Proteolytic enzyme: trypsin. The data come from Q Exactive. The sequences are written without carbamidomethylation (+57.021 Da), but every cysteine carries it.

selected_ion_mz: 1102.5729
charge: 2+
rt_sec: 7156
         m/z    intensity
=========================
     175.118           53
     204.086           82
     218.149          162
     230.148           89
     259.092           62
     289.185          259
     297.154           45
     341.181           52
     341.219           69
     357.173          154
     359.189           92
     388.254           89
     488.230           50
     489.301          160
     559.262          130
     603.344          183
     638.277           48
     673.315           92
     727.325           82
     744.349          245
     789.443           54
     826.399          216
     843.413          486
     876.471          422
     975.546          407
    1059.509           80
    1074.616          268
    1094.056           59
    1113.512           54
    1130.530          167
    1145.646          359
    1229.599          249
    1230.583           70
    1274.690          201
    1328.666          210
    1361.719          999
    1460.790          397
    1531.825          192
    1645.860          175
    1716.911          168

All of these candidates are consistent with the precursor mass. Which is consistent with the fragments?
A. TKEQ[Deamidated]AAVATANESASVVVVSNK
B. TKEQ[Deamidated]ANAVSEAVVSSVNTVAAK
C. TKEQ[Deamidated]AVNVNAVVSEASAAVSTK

Option B. Matching b and y ions: 6 for A, 26 for B and 6 for C.

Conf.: secure, 99%
Identified fragments: 218.149 y2; 289.185 y3; 388.254 y4; 489.301 y5; 603.344 y6; 789.443 y8; 876.471 y9; 975.546 y10; 1074.616 y11; 1145.646 y12; 1274.690 y13; 1361.719 y14; 1460.790 y15; 1531.825 y16; 1645.860 y17; 1716.911 y18; 230.148 b2; 359.189 b3; 488.230 b4; 559.262 b5; 673.315 b6; 744.349 b7; 843.413 b8; 1130.530 b11; 1229.599 b12; 1328.666 b13; 341.181 b3-H2O; 727.325 b7-NH3; 826.399 b8-NH3; 1113.512 b11-NH3; 1094.056 prec-NH3 2+; 259.092 internal EQ[Deamidated]